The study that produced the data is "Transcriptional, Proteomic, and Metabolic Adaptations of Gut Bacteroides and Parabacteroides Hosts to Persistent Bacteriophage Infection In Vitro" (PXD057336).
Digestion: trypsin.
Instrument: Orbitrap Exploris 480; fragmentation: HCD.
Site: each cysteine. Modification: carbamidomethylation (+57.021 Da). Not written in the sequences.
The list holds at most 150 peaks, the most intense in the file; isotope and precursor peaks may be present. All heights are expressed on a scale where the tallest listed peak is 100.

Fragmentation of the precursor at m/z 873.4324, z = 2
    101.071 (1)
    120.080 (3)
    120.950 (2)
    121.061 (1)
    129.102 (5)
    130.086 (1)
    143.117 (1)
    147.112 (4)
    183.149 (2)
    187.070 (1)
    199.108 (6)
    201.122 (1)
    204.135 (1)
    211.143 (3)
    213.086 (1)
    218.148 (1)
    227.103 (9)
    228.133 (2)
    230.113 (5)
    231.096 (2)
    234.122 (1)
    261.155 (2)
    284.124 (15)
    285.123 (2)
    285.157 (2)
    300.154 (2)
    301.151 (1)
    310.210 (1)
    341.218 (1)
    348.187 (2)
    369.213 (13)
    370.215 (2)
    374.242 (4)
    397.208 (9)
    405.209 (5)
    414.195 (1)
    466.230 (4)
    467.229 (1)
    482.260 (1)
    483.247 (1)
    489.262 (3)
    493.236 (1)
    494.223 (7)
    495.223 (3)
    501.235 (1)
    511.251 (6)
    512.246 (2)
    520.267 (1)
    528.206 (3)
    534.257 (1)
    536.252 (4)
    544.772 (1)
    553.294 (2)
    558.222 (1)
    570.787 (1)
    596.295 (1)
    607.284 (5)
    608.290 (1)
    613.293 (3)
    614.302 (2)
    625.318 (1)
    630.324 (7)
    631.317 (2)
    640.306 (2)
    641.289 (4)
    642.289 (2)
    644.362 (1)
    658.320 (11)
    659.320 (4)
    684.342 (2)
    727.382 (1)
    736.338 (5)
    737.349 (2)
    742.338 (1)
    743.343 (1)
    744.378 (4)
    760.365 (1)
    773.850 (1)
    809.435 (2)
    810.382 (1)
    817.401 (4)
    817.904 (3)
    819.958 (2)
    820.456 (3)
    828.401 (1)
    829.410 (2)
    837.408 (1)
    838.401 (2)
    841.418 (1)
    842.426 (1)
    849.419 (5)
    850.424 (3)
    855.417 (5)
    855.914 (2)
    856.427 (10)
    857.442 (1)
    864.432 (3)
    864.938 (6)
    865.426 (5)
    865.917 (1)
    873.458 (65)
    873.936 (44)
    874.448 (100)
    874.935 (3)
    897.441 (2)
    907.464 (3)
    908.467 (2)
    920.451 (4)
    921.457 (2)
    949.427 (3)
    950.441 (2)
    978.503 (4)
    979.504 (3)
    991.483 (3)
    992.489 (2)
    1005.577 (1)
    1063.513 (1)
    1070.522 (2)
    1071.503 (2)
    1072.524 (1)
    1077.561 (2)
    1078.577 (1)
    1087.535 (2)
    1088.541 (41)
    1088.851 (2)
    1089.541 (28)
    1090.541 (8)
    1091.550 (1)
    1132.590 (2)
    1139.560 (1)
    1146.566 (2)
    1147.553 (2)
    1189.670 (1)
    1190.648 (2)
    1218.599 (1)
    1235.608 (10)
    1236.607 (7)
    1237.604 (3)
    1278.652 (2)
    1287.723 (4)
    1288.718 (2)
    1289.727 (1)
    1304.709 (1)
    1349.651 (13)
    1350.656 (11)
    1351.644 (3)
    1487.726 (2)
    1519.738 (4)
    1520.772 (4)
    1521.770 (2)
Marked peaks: 120.080 is immonium F, 129.102 is y1-H2O, 130.086 is y1-NH3, 147.112 is y1, 187.070 is internal EG, 199.108 is a2, 227.103 is b2, 228.133 is internal IN, 261.155 is y2, 284.124 is b3, 285.157 is internal GIN, 300.154 is internal EGI, 348.187 is y3, 369.213 is a4, 370.215 is a4 iso1, 397.208 is b4, 405.209 is y4, 414.195 is internal EGIN, 482.260 is internal PAALE, 493.236 is b5-H2O, 494.223 is b5-NH3, 495.223 is b5-NH3 iso1, 511.251 is b5, 536.252 is y5, 544.772 is y11++, 553.294 is internal PAALEA, 607.284 is y6, 608.290 is y6 iso1, 630.324 is a6, 640.306 is b6-H2O, 641.289 is b6-NH3, 642.289 is b6-NH3 iso1, 658.320 is b6, 659.320 is b6 iso1, 849.419 is y8, 850.424 is y8 iso1, 864.432 is parent-H2O++, 897.441 is b9, 920.451 is y9, 921.457 is y9 iso1, 991.483 is y10, 992.489 is y10 iso1, 1070.522 is y11-H2O, 1071.503 is y11-NH3, 1088.541 is y11, 1089.541 is y11 iso1, 1090.541 is y11 iso2, 1091.550 is y11 iso3, 1235.608 is y12, 1236.607 is y12 iso1, 1237.604 is y12 iso2, 1349.651 is y13, 1350.656 is y13 iso1
Best match: PEGINFPAALEAMGSNK
Chance of being right: 99%
Modifications: none; Precursor mass error: +2.8 ppm; Intensity explained: 42%; Peptide ends: one end was not made by the enzyme; Order taken from the database: P1-E2, L10-E11